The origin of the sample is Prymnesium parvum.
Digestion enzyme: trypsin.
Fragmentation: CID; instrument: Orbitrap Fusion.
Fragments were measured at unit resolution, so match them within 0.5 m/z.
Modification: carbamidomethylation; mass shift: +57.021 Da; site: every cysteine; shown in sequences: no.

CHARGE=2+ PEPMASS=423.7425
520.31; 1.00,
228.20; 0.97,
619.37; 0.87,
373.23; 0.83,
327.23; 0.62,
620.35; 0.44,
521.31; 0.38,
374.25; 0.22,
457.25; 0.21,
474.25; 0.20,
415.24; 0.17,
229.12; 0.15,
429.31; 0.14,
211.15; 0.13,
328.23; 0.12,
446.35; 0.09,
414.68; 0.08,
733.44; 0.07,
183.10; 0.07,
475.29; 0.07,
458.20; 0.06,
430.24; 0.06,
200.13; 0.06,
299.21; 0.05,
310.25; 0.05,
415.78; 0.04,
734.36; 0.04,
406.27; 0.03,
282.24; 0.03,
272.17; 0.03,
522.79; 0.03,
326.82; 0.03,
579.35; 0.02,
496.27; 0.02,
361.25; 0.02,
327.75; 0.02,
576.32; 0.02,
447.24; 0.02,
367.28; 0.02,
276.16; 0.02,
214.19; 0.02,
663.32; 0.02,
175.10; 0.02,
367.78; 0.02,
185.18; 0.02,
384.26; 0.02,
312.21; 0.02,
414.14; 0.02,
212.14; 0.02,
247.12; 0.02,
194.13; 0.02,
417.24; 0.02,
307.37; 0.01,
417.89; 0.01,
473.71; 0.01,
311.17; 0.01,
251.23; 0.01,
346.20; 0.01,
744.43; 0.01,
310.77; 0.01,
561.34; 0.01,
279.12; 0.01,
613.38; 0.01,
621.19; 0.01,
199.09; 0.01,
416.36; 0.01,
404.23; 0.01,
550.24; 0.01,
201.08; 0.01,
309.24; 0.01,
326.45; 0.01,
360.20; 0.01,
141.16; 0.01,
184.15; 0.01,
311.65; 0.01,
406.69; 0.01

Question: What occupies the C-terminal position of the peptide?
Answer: It is arginine (R).

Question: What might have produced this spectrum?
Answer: LNVFPTR - very strong

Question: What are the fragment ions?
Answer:
a2 200.13
b2-17 211.15
b2 228.20
a3 299.21
b3 327.23
y3 373.23
y3 iso1 374.25
a4 446.35
b4-17 457.25
b4-17 iso1 458.20
b4 474.25
b4 iso1 475.29
y4 520.31
y4 iso1 521.31
y5 619.37
y5 iso1 620.35
y6 733.44
y6 iso1 734.36

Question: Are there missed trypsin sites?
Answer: Missed cleavages: none.

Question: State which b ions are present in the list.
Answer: b2, b3 and b4.

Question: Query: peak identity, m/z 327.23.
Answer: The ion observed at m/z 327.23 is b3. It represents the first 3 residues (LNV), charge 1+.

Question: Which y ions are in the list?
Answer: y3, y4, y5 and y6.